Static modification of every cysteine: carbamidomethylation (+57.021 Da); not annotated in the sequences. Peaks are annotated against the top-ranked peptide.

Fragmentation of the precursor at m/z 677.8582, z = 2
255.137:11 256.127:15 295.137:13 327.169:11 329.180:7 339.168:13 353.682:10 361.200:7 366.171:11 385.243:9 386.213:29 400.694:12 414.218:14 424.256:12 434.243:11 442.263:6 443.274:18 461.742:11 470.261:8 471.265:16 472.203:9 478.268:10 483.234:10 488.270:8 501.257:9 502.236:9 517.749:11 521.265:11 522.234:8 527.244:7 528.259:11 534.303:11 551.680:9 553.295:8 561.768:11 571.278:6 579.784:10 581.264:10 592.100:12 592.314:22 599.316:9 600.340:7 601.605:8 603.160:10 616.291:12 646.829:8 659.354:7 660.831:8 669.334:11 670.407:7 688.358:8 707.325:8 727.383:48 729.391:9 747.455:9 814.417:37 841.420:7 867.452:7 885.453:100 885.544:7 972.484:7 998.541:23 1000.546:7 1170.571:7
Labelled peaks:
m/z 885.453: y9
m/z 727.383: y7
m/z 814.417: y8
m/z 386.213: y3
m/z 998.541: y10
m/z 592.314: y12-NH3²⁺
m/z 256.127: b3
m/z 339.168: b4-H2O
m/z 669.334: precursor-NH3²⁺
m/z 483.234: y4-NH3
m/z 599.316: y5
m/z 470.261: b5
m/z 867.452: y9-H2O
m/z 329.180: int LASG
m/z 442.263: a5
Top hit: GPTTLASGAVNPNR
Est. probability: 0.99
PTMs: none
Formula: C56H95N19O20
Precursor error: +1.3 ppm
Matched intensity: 42%
Bonds covered: 7 of 13
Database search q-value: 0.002
From protein: TonB-dependent outer membrane receptor (CCNA_01034, A0A0H3C8G9)
Protein's organism: Caulobacter vibrioides
Observed mass: 1353.702 Da
Specificity: one end was not made by the enzyme
Order taken from the database: G1-T3, G8-A9, V10-N11, P12-R14

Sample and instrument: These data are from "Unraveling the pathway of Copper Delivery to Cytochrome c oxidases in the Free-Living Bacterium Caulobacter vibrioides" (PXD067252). Material from Caulobacter vibrioides NA1000 was analysed. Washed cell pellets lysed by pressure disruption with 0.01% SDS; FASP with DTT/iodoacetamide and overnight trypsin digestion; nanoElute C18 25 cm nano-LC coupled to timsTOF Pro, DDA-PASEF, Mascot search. Sample details: strain: NA1000; material: whole cells. Enzyme used for proteolysis: trypsin. Acquisition instrument: timsTOF Pro.